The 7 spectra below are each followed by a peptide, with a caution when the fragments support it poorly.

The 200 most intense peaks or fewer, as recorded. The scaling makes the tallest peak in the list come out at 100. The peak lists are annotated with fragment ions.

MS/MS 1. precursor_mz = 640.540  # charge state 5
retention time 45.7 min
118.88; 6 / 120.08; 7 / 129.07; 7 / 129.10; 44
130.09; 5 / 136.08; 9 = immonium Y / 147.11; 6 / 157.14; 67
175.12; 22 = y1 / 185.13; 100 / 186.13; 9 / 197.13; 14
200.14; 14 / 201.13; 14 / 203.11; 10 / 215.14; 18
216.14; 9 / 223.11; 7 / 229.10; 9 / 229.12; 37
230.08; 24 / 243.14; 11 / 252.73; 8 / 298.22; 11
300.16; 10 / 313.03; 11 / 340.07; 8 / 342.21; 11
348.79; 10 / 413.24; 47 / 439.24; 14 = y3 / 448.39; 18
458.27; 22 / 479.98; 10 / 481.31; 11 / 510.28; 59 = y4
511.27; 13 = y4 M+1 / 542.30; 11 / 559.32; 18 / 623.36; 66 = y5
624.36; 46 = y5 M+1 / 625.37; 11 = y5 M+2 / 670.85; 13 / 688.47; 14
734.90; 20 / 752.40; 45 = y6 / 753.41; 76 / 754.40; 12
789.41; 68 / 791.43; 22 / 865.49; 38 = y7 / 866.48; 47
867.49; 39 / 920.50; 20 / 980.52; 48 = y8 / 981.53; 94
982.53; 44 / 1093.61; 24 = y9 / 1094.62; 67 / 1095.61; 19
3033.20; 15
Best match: (ac)-M(ox)ARQLREYQELMSVKLALDIEIATYR, 0.35; (ac)-MARQLREYQELM(ox)SVKLALDIEIATYR, 0.25
Too few site-determining ions to place the modification firmly.

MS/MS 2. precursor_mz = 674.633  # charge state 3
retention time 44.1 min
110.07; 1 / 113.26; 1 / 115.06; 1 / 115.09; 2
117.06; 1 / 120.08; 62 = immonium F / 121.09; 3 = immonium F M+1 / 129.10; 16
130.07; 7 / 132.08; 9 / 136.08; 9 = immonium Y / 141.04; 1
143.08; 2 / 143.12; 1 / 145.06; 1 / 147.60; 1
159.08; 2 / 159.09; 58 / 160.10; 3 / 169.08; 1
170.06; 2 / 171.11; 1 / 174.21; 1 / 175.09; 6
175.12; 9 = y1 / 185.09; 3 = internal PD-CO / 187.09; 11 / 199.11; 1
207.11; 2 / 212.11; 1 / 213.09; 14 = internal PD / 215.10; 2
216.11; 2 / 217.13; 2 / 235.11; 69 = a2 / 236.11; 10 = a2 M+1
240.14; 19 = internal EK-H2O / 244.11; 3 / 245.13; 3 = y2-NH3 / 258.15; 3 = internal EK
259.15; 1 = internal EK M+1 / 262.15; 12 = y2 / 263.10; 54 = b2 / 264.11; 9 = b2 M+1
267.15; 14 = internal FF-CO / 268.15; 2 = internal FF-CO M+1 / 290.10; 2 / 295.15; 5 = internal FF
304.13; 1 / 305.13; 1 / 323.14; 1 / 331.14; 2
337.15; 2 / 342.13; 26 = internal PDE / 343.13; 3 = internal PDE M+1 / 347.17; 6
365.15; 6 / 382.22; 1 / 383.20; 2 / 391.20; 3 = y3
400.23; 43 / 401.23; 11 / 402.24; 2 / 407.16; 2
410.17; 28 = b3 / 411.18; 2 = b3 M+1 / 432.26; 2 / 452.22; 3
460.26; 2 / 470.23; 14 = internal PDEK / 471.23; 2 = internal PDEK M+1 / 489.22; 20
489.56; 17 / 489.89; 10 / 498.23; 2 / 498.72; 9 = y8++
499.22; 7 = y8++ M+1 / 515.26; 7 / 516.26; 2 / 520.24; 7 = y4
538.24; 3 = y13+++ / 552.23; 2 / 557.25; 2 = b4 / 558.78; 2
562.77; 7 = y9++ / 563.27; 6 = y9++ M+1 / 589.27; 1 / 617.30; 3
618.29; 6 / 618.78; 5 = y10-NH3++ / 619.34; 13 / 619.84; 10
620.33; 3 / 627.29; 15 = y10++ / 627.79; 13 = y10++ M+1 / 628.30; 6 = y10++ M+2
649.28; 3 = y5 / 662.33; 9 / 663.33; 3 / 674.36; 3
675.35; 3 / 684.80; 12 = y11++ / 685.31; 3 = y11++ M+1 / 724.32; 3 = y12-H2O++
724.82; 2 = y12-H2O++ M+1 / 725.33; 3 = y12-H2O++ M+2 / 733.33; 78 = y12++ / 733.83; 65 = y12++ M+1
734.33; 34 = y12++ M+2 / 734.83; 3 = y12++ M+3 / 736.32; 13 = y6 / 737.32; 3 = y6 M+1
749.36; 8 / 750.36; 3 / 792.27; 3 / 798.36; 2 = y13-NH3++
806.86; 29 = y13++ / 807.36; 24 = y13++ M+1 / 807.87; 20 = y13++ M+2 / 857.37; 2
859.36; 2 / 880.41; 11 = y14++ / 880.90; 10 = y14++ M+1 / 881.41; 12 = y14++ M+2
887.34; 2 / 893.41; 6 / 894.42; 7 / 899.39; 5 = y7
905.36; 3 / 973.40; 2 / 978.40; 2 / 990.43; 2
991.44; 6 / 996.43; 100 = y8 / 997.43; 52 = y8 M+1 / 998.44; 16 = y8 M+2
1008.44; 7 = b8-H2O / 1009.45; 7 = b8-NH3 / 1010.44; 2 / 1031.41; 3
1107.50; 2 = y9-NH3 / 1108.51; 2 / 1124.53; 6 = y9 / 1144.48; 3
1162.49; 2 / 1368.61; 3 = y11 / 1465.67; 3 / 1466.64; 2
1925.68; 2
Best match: N(deam)FFFPDEKPYSEEESR, 0.99

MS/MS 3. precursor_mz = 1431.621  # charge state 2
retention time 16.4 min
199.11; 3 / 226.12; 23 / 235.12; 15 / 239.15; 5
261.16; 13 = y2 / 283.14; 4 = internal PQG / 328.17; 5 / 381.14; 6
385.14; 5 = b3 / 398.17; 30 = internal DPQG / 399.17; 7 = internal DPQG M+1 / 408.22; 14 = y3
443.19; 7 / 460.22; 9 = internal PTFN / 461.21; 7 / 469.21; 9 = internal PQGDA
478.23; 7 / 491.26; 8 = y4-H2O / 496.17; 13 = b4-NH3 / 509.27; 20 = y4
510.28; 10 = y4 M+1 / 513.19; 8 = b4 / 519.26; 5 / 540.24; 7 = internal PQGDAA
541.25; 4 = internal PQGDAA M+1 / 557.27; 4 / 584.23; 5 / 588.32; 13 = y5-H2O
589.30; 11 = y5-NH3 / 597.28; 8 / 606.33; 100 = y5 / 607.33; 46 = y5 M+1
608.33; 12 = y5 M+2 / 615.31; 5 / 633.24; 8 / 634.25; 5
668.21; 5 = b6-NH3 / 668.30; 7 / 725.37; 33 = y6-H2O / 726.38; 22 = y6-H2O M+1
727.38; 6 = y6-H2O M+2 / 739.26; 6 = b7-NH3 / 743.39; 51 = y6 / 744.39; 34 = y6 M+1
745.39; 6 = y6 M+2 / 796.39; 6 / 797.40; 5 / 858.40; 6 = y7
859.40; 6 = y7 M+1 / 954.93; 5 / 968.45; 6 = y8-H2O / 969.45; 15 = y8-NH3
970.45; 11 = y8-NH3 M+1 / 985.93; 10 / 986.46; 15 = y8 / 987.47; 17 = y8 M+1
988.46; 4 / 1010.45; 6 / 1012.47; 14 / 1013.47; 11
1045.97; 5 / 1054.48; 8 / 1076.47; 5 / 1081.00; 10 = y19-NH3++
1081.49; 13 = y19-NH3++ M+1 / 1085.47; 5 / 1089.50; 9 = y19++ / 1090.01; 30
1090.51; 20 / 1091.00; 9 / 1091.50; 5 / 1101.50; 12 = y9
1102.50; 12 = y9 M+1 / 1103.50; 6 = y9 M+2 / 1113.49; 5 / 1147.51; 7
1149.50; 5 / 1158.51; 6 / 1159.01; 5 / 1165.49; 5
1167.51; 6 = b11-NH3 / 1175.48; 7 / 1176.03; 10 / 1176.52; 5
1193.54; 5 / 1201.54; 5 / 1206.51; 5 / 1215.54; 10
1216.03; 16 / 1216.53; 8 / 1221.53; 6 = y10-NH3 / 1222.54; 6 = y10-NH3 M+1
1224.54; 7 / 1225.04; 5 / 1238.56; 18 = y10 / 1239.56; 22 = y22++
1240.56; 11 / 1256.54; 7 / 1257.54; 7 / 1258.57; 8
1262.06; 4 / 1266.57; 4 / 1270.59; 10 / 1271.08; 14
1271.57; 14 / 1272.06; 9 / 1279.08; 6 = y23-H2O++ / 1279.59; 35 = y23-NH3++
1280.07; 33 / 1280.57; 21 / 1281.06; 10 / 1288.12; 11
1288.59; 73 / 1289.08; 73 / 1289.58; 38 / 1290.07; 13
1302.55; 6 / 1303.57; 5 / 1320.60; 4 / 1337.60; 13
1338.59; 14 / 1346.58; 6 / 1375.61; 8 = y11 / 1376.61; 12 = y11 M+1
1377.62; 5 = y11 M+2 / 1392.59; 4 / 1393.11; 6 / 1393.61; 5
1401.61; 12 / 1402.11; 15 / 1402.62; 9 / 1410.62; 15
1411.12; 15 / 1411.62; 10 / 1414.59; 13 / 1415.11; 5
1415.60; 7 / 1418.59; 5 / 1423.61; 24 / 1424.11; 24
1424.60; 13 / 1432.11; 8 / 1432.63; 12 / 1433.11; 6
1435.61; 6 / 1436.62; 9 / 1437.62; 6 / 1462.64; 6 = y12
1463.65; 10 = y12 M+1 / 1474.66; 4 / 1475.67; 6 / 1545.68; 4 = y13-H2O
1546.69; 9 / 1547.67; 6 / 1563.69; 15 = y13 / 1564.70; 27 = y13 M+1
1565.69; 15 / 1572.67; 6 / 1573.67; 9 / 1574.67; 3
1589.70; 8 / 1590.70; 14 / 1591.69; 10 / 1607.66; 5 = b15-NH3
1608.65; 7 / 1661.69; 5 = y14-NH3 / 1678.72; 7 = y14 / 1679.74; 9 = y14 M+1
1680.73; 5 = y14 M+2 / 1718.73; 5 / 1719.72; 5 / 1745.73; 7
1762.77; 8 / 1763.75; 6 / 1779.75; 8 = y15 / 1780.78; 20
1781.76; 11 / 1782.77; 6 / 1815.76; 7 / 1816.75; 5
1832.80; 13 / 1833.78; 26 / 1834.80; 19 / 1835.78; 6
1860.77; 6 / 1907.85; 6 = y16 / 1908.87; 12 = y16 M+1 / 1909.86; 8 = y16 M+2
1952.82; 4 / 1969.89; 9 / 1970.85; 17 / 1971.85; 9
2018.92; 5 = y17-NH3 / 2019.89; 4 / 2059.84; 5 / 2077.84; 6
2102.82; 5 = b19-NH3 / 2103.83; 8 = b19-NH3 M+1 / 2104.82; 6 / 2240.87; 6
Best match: (carb)-EDPQGDAAQKTDTSHHDQDHPTFNK, 0.99

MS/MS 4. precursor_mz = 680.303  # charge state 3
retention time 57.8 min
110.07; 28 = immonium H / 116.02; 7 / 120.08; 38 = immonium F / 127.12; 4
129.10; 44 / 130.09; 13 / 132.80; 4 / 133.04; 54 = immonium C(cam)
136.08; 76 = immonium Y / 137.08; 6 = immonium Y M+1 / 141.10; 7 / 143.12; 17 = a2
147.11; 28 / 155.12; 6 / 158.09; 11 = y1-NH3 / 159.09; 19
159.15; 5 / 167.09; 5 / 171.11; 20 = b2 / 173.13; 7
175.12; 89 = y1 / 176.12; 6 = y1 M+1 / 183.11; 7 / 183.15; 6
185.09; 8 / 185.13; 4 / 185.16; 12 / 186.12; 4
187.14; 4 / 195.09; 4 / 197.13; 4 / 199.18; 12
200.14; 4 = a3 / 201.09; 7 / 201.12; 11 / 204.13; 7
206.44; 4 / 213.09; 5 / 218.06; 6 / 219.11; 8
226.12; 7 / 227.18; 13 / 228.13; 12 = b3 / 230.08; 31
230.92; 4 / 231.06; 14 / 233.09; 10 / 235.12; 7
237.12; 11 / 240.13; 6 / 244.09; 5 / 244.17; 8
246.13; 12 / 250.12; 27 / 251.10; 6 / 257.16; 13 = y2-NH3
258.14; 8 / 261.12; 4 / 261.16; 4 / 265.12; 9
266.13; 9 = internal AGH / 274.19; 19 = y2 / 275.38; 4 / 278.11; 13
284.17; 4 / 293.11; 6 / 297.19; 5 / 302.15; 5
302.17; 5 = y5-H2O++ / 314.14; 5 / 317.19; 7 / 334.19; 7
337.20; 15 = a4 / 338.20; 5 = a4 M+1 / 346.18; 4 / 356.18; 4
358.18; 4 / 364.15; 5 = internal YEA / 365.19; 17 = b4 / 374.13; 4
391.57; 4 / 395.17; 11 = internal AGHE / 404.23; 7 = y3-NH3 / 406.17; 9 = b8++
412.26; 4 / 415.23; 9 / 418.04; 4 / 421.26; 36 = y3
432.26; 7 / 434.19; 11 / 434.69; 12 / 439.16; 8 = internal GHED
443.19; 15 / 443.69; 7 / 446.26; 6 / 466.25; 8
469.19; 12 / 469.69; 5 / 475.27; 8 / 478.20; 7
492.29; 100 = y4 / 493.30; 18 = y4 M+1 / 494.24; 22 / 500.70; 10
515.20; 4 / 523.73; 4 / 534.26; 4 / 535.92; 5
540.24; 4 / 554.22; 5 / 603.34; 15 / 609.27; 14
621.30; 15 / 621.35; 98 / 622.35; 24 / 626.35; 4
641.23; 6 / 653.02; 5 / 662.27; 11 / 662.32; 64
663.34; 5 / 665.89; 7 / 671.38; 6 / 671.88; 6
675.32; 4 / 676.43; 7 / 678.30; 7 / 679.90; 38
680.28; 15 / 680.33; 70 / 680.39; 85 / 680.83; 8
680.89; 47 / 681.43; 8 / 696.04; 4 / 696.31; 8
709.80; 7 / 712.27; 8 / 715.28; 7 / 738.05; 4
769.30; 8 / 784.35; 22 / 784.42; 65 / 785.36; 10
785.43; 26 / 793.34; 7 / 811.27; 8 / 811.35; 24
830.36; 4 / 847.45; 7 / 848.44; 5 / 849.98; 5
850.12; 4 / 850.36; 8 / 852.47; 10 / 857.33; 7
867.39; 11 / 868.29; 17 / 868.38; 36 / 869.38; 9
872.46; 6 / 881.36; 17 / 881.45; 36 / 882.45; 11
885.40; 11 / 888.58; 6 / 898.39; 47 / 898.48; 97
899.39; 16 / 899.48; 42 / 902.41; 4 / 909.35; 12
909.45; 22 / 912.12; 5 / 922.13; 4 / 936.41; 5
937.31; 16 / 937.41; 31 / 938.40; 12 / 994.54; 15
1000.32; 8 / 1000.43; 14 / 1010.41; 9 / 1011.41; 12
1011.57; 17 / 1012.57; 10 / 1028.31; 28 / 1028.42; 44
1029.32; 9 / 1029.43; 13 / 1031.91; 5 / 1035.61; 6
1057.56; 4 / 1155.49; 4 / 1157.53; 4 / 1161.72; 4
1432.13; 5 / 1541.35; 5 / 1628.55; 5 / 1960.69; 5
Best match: VAGHEDSN(deam)GC(cam)INYEAFVR, 0.75; VAGHEDSNGC(cam)IN(deam)YEAFVR, 0.25
Too few site-determining ions to place the modification firmly.

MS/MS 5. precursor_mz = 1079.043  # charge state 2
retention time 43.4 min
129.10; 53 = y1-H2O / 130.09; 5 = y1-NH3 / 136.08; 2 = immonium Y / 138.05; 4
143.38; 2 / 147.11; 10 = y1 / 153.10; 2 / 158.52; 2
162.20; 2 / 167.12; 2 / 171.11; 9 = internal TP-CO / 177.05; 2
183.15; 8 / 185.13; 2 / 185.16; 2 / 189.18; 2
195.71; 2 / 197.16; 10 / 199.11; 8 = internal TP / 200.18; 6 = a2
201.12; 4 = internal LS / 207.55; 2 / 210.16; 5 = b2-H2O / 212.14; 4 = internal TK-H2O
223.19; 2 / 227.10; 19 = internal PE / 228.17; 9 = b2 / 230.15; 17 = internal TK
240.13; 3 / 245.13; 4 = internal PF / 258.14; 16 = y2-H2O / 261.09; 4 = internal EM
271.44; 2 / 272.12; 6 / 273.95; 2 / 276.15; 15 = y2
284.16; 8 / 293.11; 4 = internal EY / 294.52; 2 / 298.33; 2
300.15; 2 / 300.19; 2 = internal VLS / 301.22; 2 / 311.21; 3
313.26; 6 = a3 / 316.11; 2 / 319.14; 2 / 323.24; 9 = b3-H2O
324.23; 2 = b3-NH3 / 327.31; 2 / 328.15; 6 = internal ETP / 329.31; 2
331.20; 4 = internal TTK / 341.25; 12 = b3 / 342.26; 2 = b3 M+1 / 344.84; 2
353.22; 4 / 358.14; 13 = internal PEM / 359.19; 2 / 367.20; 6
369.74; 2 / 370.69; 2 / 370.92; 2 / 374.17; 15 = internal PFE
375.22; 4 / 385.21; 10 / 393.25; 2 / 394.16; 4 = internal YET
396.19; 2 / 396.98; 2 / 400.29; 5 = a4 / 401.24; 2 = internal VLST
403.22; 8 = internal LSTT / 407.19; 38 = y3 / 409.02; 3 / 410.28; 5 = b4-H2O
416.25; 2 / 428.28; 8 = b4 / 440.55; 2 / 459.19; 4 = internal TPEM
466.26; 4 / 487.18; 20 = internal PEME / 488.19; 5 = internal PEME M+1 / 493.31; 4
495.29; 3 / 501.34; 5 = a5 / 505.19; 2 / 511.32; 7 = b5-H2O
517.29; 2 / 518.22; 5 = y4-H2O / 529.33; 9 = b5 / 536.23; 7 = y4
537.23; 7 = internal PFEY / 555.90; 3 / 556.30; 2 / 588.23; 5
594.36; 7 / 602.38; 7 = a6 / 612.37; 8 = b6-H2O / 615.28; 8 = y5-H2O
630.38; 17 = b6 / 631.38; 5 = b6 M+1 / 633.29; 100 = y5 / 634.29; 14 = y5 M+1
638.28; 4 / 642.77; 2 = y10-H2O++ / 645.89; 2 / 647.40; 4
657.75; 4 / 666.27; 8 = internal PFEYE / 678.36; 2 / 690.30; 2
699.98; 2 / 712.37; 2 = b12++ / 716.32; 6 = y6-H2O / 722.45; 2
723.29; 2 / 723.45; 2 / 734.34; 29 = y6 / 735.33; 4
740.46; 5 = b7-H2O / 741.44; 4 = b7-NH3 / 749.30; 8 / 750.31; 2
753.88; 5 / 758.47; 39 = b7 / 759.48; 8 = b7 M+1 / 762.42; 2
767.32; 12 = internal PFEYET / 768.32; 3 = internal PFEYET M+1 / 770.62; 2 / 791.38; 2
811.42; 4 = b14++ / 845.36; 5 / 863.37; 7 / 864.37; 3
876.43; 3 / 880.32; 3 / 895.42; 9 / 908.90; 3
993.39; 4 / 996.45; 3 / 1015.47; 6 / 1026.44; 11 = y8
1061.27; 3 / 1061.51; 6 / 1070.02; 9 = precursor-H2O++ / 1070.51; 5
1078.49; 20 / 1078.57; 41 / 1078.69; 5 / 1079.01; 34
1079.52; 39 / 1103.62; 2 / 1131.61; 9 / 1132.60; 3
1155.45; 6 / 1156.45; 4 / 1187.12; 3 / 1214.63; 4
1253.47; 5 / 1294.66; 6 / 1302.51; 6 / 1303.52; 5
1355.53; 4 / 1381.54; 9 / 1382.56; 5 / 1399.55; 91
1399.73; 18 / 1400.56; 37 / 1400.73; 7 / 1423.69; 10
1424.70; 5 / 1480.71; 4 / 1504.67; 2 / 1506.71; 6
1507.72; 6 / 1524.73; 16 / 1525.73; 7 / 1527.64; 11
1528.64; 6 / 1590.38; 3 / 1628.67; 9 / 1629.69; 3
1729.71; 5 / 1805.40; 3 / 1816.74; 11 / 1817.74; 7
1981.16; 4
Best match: KVLSTTKPFEYETPEMEK, 0.99

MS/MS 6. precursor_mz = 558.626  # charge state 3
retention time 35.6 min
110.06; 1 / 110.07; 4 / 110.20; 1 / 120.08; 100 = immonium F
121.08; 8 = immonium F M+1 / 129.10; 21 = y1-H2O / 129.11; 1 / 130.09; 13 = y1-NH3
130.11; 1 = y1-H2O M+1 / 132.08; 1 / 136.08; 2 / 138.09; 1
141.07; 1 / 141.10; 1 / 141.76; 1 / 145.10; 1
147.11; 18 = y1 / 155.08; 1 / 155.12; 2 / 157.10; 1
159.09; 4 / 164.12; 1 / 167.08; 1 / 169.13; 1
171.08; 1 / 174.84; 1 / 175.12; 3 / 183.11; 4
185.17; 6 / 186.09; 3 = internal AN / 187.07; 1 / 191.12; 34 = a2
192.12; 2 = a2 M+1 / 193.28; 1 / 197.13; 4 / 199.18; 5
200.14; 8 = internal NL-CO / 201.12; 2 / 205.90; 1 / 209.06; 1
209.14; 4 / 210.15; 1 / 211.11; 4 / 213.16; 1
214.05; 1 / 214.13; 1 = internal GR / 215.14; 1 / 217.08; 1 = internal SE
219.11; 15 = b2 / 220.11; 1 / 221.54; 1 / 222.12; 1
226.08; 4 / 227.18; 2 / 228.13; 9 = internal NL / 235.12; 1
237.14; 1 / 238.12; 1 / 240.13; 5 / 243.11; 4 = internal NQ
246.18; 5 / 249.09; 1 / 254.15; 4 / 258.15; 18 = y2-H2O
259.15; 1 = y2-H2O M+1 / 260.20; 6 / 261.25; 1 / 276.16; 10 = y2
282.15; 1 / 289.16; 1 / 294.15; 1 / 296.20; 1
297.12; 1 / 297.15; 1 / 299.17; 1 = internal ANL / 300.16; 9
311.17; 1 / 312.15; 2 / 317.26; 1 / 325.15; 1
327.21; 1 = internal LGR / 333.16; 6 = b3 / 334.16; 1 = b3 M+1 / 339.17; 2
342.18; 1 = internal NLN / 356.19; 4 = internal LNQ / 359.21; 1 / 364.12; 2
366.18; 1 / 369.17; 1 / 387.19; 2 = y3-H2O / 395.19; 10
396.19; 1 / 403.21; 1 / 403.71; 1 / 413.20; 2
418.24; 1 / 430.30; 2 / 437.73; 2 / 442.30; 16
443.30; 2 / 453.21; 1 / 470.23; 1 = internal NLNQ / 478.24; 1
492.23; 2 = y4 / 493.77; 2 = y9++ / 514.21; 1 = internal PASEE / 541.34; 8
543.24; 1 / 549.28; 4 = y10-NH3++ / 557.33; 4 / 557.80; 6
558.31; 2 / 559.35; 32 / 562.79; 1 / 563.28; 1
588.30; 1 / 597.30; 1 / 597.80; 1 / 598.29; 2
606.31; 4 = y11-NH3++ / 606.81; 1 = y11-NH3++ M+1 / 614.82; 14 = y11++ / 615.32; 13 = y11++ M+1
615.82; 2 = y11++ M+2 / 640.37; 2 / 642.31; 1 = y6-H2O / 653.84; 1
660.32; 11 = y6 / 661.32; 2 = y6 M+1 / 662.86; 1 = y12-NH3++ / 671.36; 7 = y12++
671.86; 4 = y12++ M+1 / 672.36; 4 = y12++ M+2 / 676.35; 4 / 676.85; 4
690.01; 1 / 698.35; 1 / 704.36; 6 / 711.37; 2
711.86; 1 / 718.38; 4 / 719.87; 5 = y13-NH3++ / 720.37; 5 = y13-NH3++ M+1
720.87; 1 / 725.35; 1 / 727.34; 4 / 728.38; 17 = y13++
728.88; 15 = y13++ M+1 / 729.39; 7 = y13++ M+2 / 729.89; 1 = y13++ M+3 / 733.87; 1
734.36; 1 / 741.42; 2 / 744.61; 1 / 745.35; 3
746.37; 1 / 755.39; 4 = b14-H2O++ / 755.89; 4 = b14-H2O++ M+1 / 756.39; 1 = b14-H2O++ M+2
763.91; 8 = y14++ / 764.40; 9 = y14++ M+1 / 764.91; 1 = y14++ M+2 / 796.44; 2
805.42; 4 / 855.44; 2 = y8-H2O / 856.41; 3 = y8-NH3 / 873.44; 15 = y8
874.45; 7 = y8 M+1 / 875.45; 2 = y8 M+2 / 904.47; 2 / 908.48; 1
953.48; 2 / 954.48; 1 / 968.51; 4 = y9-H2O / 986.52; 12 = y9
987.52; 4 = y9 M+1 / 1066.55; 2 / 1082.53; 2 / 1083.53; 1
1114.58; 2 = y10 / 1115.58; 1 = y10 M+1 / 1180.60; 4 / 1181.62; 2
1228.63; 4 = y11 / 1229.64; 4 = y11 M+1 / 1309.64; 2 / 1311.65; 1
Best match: FANLNQLGRPASEEK, 0.99

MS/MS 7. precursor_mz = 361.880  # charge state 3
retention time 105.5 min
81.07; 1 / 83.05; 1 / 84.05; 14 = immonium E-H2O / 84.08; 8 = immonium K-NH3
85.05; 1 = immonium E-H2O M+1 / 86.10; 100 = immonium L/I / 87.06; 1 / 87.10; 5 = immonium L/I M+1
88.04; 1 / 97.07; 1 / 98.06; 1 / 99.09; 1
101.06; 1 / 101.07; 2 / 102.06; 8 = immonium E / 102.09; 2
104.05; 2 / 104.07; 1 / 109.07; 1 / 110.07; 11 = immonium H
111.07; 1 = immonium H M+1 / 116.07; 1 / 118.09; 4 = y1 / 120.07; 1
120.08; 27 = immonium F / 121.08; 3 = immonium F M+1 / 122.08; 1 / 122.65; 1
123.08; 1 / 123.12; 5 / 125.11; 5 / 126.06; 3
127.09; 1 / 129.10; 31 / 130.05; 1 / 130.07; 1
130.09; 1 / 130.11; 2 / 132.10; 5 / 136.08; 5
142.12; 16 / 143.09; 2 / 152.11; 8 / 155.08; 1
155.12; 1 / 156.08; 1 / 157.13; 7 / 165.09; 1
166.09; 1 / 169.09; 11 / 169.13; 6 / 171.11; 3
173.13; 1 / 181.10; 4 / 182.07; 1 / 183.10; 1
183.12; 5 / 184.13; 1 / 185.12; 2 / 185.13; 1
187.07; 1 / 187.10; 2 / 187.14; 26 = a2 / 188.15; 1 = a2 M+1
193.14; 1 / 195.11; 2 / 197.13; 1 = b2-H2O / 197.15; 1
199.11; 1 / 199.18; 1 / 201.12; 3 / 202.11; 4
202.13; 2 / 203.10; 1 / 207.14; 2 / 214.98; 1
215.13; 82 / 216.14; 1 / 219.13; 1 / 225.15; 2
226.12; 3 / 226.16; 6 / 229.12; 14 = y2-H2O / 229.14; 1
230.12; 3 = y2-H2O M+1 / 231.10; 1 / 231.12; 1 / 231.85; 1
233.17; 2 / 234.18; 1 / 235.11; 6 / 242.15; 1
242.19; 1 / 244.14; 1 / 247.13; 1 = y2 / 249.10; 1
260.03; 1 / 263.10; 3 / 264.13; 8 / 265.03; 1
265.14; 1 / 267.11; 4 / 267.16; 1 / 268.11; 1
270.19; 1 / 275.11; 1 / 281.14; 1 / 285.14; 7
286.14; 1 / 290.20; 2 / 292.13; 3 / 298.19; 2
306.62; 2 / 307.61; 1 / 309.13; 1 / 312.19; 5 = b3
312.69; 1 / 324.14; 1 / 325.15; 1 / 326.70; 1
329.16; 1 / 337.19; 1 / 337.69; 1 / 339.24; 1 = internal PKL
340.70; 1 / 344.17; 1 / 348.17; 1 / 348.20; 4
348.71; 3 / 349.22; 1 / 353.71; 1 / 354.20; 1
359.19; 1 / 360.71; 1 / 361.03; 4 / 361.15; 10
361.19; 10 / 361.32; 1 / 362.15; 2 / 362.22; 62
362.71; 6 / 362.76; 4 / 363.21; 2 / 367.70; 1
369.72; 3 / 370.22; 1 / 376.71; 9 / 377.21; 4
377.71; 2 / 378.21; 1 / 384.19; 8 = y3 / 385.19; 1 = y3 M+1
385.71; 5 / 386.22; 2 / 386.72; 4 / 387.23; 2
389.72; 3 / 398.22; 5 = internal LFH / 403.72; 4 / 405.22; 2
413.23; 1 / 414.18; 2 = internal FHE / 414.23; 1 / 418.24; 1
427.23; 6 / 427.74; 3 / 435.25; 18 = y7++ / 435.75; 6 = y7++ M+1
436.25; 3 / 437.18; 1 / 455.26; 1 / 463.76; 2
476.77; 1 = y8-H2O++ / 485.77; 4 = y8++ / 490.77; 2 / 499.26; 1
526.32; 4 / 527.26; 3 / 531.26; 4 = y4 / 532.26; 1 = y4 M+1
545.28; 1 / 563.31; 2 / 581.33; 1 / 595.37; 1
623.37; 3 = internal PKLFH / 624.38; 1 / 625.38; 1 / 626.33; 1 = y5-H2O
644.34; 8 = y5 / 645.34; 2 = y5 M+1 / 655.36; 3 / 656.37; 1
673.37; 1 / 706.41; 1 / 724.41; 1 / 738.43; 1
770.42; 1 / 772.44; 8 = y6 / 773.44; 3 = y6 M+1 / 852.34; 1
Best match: LTPKLFHEV, 0.99

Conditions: The biological source of the sample is Homo sapiens. Fragmentation by HCD.